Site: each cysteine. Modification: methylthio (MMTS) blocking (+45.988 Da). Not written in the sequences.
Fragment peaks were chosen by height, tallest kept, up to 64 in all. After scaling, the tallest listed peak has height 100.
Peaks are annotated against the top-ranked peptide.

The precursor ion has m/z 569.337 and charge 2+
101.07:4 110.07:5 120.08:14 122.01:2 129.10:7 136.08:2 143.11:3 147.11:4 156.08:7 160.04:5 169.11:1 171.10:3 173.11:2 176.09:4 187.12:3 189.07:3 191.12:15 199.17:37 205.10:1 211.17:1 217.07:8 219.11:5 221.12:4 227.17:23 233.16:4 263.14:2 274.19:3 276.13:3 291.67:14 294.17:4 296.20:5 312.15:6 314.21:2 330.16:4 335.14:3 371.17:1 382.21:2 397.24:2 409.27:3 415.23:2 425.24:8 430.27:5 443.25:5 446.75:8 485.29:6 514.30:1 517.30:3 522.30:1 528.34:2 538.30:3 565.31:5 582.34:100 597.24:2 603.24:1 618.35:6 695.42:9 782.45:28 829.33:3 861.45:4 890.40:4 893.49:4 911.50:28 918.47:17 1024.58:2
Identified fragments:
* 274.19 = y2 +VR
* 485.29 = y4 +PN
* 582.34 = y5 +P
* 291.67 = y5²⁺
* 695.42 = y6 +L
* 782.45 = y7 +S
* 911.50 = y8 +Q[Deamidated]
* 1024.58 = y9 +L
* 227.17 = b2 +LL
* 443.25 = b4 +Q[Deamidated]S
* 565.31 = y5-NH3
* 893.49 = y8-H2O
* 425.24 = b4-H2O
* 312.15 = internal LQ[Deamidated]S-H2O
* 330.16 = internal LQ[Deamidated]S
ID: LLQ[Deamidated]SLPPNVR - 99%
Modifications: deamidation on Q3; Formula: C51H88N14O15; Share of listed intensity explained: 51%; Backbone bonds with an ion: 7 of 9; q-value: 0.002; Taxon: Heligmosomoides polygyrus; Measured neutral mass: 1136.659 Da; Stretches of unproven order: P7-N8, V9-R10

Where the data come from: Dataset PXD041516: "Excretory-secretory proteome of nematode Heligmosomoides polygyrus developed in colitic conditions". This one is from Heligmosomoides polygyrus bakeri. Sample details: material: excretory-secretory products; time: L4 stage (6 days post infection). Enzyme: trypsin. Spectra from LTQ Orbitrap Elite.